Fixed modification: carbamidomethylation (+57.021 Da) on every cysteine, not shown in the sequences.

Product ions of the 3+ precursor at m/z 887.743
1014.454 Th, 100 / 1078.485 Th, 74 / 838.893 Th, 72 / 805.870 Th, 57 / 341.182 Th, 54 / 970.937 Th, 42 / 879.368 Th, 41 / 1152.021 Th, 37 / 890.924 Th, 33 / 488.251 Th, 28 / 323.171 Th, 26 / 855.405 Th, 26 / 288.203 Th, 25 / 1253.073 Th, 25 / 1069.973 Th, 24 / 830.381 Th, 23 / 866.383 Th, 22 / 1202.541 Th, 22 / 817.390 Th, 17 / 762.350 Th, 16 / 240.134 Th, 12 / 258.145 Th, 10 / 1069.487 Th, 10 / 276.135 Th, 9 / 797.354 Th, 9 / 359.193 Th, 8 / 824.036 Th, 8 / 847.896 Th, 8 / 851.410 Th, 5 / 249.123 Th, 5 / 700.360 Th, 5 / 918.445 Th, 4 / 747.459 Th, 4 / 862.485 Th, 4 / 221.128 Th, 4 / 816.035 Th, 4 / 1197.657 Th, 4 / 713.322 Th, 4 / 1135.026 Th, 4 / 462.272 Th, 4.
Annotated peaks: 221.128 is int. TF-28; 240.134 is b2-18; 249.123 is int. TF; 258.145 is b2; 276.135 is int. FQ; 341.182 is b3-18; 359.193 is b3; 488.251 is b4-18; 747.459 is y6; 762.350 is y14(2+); 797.354 is y15-17(2+); 805.870 is y15(2+); 855.405 is y16(2+); 862.485 is y7; 890.924 is y17(2+); 970.937 is y18(2+); 1014.454 is y19(2+); 1069.487 is y20-18(2+); 1069.973 is y20-17(2+); 1078.485 is y20(2+); 1152.021 is y21(2+); 1202.541 is y22(2+); 1253.073 is y23(2+)
Top hit: [Carbamyl]-ITTFQSCAVSANSCGGDDRFLVGR 0.99
Modified residues: carbamylation on the N-terminus
Elemental formula: C109H173N35O39S2
Calculated mass: 2660.2071 Da
Source protein: Homeobox protein Hox-A1 (HOXA1, P49639)
Location: 34-57
Precursor neutral mass: 2660.207 Da
Order not fixed by the main ion series: A11-D17, R19-R24

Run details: Taxon: Homo sapiens. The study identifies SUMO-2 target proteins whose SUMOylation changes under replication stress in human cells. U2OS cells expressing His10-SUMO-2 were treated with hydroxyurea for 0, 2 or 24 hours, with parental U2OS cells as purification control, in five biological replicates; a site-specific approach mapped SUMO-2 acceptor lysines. The digestion used trypsin. Method used for fragmentation: HCD.